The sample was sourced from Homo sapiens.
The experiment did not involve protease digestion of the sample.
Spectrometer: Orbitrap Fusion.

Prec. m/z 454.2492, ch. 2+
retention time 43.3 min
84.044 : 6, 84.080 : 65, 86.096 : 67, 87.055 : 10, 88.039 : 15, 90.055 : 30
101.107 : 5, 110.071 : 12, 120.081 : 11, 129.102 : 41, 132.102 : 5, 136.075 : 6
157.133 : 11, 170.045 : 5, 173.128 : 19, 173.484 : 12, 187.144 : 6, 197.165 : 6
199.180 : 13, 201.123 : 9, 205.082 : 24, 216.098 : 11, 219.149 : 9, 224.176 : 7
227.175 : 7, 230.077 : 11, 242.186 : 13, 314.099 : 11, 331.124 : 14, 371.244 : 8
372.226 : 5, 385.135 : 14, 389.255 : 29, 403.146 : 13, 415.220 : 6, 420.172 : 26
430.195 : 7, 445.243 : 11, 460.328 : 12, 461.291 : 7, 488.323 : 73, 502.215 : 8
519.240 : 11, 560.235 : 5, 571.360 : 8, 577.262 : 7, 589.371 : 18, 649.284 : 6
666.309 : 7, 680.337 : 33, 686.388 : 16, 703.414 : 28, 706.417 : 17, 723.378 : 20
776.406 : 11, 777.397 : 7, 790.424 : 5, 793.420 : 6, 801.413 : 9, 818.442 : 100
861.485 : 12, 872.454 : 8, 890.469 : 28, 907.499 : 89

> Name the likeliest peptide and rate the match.
- KLFVTNDA (0.99)

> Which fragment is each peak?
imm K-NH3 84.080
imm L/I 86.096
imm N 87.055
imm D 88.039
y1 90.055
a1 101.107
imm F 120.081
internal-VT-CO 173.128
internal-VT 201.123
y2 205.082
internal-TN 216.098
b2-H2O 224.176
internal-ND 230.077
b2 242.186
internal-TND 331.124
b3-H2O 371.244
b3-NH3 372.226
b3 389.255
y4-NH3 403.146
y4 420.172
internal-VTND 430.195
prec-H2O 2+ 445.243
a4 460.328
b4 488.323
y5-NH3 502.215
y5 519.240
b5-H2O 571.360
b5 589.371
y6-NH3 649.284
y6 666.309
b6-NH3 686.388
b6 703.414
b7-NH3 801.413
b7 818.442

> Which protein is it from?
T-complex protein 1 subunit theta (CCT8, P50990), residues 62 to 69.

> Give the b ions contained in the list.
b2, b3, b4, b5, b6 and b7.

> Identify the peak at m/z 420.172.
The peak at m/z 420.172 belongs to y4, i.e. the last 4 residues (TNDA), charge 1+.

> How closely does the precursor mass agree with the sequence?
From the calculated m/z, 454.2478, an error of +3.0 ppm follows.